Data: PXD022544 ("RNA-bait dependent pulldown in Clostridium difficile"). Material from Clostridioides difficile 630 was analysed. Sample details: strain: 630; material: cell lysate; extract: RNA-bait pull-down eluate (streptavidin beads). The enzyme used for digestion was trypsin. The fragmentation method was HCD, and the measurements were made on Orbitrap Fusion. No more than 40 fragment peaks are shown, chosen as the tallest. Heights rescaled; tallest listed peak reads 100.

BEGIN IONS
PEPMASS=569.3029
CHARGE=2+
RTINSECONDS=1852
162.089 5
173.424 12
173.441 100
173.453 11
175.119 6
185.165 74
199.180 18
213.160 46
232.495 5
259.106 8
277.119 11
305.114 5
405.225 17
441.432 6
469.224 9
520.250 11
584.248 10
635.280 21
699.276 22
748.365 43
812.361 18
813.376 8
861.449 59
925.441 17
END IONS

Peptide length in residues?
9 residues long.

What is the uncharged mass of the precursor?
A neutral mass of 1136.591 Da follows from (m/z − 1.00728) × 2.

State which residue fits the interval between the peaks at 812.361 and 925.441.
Gap: 113.080 | Match: leucine or isoleucine (L/I) | Residue mass: 113.084

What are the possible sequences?
- VIIIDDFM[Oxidation]R (confident, 99%)

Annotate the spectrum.
m/z 175.119: y1
m/z 469.224: y3
m/z 584.248: y4
m/z 699.276: y5
m/z 812.361: y6
m/z 925.441: y7
m/z 213.160: b2
m/z 405.225: y3-CH4SO
m/z 520.250: y4-CH4SO
m/z 635.280: y5-CH4SO
m/z 748.365: y6-CH4SO
m/z 861.449: y7-CH4SO
m/z 185.165: a2

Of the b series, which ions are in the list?
b2.

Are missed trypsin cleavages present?
None.

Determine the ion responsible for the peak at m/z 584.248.
That's y4 at m/z 584.248, in other words the last 4 residues (DFMR), charge 1+.